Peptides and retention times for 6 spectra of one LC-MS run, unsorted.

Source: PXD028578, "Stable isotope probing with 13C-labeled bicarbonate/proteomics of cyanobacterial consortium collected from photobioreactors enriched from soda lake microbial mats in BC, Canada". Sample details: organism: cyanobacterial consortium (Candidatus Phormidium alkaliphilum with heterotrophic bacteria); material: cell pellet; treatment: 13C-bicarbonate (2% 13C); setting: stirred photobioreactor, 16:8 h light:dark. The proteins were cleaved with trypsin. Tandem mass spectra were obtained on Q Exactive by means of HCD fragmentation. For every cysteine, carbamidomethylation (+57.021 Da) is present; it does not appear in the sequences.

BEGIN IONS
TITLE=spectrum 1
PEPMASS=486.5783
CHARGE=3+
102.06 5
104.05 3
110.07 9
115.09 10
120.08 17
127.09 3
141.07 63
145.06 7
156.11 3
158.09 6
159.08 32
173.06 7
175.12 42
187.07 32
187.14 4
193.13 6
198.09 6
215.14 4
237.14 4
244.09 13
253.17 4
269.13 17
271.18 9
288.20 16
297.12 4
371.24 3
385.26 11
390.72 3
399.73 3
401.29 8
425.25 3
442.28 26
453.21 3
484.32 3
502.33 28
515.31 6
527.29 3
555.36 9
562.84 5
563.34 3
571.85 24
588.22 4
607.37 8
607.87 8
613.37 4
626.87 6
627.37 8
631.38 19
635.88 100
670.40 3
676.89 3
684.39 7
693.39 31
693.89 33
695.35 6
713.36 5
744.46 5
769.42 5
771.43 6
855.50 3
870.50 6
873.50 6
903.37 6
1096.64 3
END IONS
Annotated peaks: y1+ +R 175.12; y2+ +L 288.20; y3+ +P 385.26; y3++ 193.13; y4+ +G 442.28; y5+ +L 555.36; y8+ +VTD 870.50; b2+ +N(+0.98)G 173.06; b5+ +FMH 588.22; b8+ +VTD 903.37; y1-NH3+ 158.09; y2-NH3+ 271.18; y4-NH3+ 425.25; a2+ 145.06; HVTD internal 453.21; imm. M 104.05; imm. H 110.07; imm. F 120.08
Sequence: N(+0.98)GFMHVTDLGPLR (98%)
Eluted at 154.6 min

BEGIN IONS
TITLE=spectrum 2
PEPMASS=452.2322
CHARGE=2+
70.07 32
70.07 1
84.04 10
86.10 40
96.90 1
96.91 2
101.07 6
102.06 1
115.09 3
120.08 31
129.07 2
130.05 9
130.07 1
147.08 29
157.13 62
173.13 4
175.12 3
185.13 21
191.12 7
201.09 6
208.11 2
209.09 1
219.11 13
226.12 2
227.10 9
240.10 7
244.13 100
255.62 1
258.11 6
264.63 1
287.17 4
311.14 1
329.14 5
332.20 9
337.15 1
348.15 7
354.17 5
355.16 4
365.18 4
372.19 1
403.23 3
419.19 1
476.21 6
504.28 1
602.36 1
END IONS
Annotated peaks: y1+ +Q 147.08; y2+ +P 244.13; y3+ +Q 372.19; b2+ +AL 185.13; b3+ +F 332.20; b4+ +A 403.23; y1-H2O+ 129.07; y1-NH3+ 130.05; y2-H2O+ 226.12; y2-NH3+ 227.10; y3-H2O+ 354.17; y3-NH3+ 355.16; a2+ 157.13; FA-CO internal 191.12; AE internal 201.09; FA internal 219.11; EQ-H2O internal 240.10; EQ internal 258.11; AEQ-H2O internal 311.14; AEQ internal 329.14; FAE internal 348.15; FAEQ internal 476.21; imm. P 70.07; imm. E-H2O 84.04; imm. L/I 86.10; imm. Q 101.07; imm. E 102.06; imm. F 120.08
Sequence: ALFAEQPQ (99%)
Eluted at 113.9 min

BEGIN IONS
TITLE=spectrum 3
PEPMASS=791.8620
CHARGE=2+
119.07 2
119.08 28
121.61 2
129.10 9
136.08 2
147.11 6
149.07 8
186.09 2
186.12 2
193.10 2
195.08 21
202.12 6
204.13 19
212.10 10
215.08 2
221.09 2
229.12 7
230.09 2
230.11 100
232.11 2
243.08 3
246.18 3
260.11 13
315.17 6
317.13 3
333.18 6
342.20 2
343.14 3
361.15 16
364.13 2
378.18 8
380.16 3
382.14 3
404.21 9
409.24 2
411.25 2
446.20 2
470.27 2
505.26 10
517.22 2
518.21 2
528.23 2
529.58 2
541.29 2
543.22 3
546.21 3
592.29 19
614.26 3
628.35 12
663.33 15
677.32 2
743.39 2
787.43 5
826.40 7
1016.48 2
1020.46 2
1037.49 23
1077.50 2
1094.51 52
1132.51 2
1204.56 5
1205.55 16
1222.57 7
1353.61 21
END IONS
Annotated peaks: y1+ +K 147.11; y2+ +G 204.13; y3+ +E 333.18; y4+ +A 404.21; y5+ +T 505.26; y6+ +S 592.29; y7+ +A 663.33; y8+ +Y 826.40; y10+ +PN 1037.49; y11+ +G 1094.51; y12+ +Q 1222.57; y13+ +M 1353.61; y13++ 677.32; b2+ +TQ 230.11; b3+ +M 361.15; y1-H2O+ 129.10; y2-H2O+ 186.12; y3-H2O+ 315.17; y10-NH3+ 1020.46; y11-NH3+ 1077.50; y12-H2O+ 1204.56; y12-NH3+ 1205.55; b2-H2O+ 212.10; b3-H2O+ 343.14; b5-H2O+ 528.23; a2+ 202.12; QG internal 186.09; QM-CO internal 232.11; QM internal 260.11; MQG internal 317.13; PNYA internal 446.20; imm. Y 136.08
Sequence: TQMQGPNYASTAEGK (99%)
Eluted at 64.1 min

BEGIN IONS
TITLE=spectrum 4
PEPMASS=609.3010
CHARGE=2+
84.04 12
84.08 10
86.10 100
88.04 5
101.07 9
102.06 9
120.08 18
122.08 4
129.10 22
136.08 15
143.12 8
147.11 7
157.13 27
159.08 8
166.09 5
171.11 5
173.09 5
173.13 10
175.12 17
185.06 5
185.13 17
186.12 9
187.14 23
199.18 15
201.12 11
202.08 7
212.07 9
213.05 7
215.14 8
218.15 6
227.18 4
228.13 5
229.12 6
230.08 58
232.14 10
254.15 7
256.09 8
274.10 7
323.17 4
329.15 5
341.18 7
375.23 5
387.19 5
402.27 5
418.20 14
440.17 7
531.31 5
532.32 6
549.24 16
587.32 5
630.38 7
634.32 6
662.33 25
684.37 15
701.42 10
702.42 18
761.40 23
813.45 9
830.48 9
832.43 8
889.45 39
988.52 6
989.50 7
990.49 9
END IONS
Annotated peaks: y1+ +R 175.12; y2+ +G 232.14; y4+ +GE 418.20; y5+ +M 549.24; y6+ +L 662.33; y7+ +V 761.40; y8+ +A 832.43; y9+ +G 889.45; y10+ +V 988.52; b2+ +DN 230.08; b3+ +V 329.15; b2-H2O+ 212.07; b2-NH3+ 213.05; a1+ 88.04; a2+ 202.08; AV-CO internal 143.12; AV internal 171.11; VGA internal 228.13; imm. E-H2O 84.04; imm. L/I 86.10; imm. E 102.06
Sequence: DNVGAVLMGEGR (99%)
Eluted at 120.6 min

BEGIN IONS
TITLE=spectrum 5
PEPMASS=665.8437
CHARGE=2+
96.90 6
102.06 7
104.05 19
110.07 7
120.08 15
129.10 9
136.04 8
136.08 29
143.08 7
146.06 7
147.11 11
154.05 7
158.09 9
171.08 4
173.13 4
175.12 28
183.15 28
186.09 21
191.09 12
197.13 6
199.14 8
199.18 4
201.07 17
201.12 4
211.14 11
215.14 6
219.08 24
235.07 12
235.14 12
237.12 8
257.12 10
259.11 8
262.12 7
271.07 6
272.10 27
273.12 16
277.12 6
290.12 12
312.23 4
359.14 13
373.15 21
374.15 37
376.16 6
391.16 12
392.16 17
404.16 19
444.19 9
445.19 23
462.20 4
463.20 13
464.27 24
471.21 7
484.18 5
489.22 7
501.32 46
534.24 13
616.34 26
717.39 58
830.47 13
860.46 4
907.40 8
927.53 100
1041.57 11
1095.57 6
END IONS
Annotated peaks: y1+ +R 175.12; y5+ 501.32; y6+ +N(+0.98) 616.34; y7+ +T 717.39; y8+ +I 830.47; y9+ +P 927.53; y9++ 464.27; y10+ +N 1041.57; b2+ +MS 219.08; b3+ +A 290.12; b4+ +N 404.16; y1-NH3+ 158.09; y11-NH3+ 1095.57; b2-H2O+ 201.07; b3-H2O+ 272.10; b5-NH3+ 484.18; a2+ 191.09; a4+ 376.16; PI-CO internal 183.15; AN internal 186.09; IT-H2O internal 197.13; PI internal 211.14; IT internal 215.14; SAN internal 273.12; imm. M 104.05
Sequence: MSANPITN(+0.98)GGLVR (99%)
Eluted at 115.0 min

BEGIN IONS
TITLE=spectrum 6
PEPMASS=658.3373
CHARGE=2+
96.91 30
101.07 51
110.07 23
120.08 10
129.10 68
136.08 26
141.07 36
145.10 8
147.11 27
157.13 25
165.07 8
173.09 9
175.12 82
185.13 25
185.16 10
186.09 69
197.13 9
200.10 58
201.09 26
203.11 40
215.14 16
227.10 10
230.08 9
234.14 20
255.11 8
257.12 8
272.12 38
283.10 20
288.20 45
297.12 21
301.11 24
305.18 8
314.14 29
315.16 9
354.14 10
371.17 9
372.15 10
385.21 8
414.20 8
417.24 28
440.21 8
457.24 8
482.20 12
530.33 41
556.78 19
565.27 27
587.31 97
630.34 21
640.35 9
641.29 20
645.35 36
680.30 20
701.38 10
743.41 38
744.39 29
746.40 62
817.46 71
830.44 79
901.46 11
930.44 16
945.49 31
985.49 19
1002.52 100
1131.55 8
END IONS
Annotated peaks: y1+ +R 175.12; y2+ +I 288.20; y3+ +E 417.24; y4+ +I 530.33; y5+ +D 645.35; y6+ +T 746.40; y8+ +QA 945.49; y9+ +G 1002.52; b3+ +GGA 186.09; b4+ +Q 314.14; b5+ +G 371.17; y9-NH3+ 985.49; y10-H2O++ 556.78; b4-NH3+ 297.12; b5-NH3+ 354.14; b6-NH3+ 482.20; GAQ internal 257.12; imm. Q 101.07
Sequence: GGAQGQATDIEIR (99%)
Eluted at 74.0 min